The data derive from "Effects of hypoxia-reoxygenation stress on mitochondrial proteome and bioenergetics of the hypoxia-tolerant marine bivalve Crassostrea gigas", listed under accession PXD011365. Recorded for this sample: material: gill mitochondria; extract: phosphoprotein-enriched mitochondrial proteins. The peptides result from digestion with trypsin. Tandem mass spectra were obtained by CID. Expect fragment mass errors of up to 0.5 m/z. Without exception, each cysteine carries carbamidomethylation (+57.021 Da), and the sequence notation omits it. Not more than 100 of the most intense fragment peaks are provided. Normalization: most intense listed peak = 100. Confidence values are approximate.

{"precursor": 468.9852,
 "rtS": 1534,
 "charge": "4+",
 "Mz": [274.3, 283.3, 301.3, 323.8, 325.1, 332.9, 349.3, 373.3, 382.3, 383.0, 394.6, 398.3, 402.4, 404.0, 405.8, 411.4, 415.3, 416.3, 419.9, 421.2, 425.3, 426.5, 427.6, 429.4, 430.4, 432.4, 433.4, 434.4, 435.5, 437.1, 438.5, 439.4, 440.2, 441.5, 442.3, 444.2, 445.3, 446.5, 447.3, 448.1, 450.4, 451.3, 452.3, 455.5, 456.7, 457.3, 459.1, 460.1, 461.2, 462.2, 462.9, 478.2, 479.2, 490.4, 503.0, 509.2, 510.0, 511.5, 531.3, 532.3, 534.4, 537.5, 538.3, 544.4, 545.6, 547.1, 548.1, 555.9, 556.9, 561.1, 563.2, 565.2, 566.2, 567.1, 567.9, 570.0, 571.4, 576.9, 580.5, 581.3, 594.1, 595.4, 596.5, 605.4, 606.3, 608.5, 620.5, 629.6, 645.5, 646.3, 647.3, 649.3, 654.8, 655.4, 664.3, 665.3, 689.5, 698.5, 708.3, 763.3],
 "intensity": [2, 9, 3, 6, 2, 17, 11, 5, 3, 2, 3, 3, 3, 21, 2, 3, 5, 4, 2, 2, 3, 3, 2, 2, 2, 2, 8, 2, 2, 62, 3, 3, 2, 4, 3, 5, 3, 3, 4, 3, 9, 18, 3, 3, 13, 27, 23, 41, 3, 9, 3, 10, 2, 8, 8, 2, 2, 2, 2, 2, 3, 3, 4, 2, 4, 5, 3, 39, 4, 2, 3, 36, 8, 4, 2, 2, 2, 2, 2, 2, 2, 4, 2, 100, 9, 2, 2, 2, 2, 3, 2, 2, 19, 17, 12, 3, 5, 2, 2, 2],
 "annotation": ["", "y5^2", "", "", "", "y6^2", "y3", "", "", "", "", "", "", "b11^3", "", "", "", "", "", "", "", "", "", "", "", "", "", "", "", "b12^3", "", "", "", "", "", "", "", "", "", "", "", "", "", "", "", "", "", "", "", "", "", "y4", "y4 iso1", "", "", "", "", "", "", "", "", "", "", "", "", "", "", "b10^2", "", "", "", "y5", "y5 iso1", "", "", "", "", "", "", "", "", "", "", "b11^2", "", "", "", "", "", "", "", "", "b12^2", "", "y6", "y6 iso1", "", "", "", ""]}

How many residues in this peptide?
Length: 17 residues.

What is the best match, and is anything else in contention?
RAPANKDEPMVVSESSR (prob. 99%)